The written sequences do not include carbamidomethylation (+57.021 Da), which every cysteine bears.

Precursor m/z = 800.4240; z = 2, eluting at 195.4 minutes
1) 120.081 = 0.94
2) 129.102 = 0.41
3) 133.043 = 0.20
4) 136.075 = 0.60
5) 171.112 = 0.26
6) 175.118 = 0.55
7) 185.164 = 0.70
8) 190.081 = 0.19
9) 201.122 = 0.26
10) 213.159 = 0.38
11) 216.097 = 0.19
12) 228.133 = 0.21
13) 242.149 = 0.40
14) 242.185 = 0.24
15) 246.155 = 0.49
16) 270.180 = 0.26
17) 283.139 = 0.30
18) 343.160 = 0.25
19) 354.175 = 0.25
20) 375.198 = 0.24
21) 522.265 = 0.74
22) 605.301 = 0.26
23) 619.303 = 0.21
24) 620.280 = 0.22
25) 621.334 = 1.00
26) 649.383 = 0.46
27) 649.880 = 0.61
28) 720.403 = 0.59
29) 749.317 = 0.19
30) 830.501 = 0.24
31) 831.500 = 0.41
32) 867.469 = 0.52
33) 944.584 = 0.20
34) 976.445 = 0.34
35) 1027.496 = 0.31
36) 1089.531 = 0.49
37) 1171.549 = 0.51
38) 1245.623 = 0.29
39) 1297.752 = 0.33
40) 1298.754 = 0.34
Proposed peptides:
1. LGALGVLNLEGVQ(deam)CR | 0.90
Calculated mass: 1598.8450 Da; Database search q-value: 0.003; Order taken from the database: L1-G2, G5-V6, N8-L9, G11-C14
Labelled peaks:
imm. C(cam): 133.04
b2: 171.11
y1: 175.12
b3: 242.15
y5: 620.28
y6: 749.32
y8: 976.45
y9: 1089.53
y11: 1245.62

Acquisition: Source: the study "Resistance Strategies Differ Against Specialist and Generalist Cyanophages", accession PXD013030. Sample details: organism: Synechococcus; treatment: cyanophage infection. The sample was digested using trypsin. The peptide ions were fragmented by HCD; the mass spectrometer was Q Exactive.